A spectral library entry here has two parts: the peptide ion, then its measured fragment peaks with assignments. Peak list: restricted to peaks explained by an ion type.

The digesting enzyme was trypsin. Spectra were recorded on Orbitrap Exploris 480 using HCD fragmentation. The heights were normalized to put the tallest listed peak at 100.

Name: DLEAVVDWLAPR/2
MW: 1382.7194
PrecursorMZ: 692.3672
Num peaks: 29
143.118 8 internal AV-CO
159.092 5 imm W
171.113 5 internal AV
173.092 4 internal EA-CO
175.119 16 y1
201.089 12 internal EA
201.123 100 a2
215.139 4 internal LE-CO
229.118 56 b2
243.133 5 internal LE
255.145 9 y2-NH3
272.172 25 y2
300.156 6 internal EAV
314.171 5 internal LEA
326.184 4 y3-NH3
330.167 4 a3
343.208 28 y3
358.161 41 b3
429.197 32 b4
456.294 12 y4
500.268 5 a5
528.266 11 b5
642.373 49 y5
757.399 44 y6
856.467 74 y7
955.537 44 y8
1026.574 46 y9
1137.601 5 y10-H2O
1155.614 19 y10
Probability: 0.99

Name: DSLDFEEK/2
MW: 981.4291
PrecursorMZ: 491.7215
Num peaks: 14
120.081 79 imm F
129.102 100 y1-H2O
130.086 41 y1-NH3
147.113 81 y1
175.071 80 a2
203.066 33 b2
258.144 27 y2-H2O
276.155 33 y2
387.186 15 y3-H2O
392.146 16 internal DFE
405.198 14 y3
552.266 40 y4
667.292 84 y5
780.380 37 y6
Probability: 0.99